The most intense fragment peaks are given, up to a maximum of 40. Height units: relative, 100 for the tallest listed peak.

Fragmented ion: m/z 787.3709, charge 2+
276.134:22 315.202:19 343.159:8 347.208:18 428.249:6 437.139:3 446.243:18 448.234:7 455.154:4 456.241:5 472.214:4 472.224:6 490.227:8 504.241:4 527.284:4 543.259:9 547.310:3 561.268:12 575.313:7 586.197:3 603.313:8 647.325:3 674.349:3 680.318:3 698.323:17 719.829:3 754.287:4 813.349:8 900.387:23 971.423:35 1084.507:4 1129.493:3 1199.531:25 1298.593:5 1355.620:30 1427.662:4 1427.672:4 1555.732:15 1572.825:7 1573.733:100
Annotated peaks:
b3 276.13
y3 315.20
int. AGVD 343.16
y4 446.24
int. SDHD 455.15
b5-H2O 472.21
b5 490.23
y5-H2O 543.26
y5 561.27
a6 575.31
b6 603.31
b7 674.35
y6-H2O 680.32
y6 698.32
y7 813.35
y8 900.39
y9 971.42
y10 1084.51
y11 1199.53
y12 1298.59
y13 1355.62
prec 1573.73
Plausible peptides:
1) FAGVDLASDHDMPAK [0.99]
Modifications: none; Elemental formula: C68H104N18O23S; Calculated monoisotopic mass: 1572.7242 Da; Error: +1.9 ppm; Intensity explained: 79%; Bonds covered: 11 of 14; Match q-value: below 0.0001; Protein's organism: Caulobacter vibrioides; Order not shown by the fragments: F1-A2, P13-K15

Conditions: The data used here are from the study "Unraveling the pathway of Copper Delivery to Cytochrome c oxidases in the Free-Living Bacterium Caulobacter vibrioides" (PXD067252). The sample is from Caulobacter vibrioides NA1000. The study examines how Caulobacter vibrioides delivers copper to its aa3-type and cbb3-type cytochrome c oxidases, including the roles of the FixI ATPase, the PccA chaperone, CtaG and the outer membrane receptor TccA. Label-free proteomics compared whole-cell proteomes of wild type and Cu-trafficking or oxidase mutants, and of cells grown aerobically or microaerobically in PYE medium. Sample details: strain: NA1000; material: whole cells. Digestion enzyme: trypsin. The experiment used timsTOF Pro as its mass spectrometer.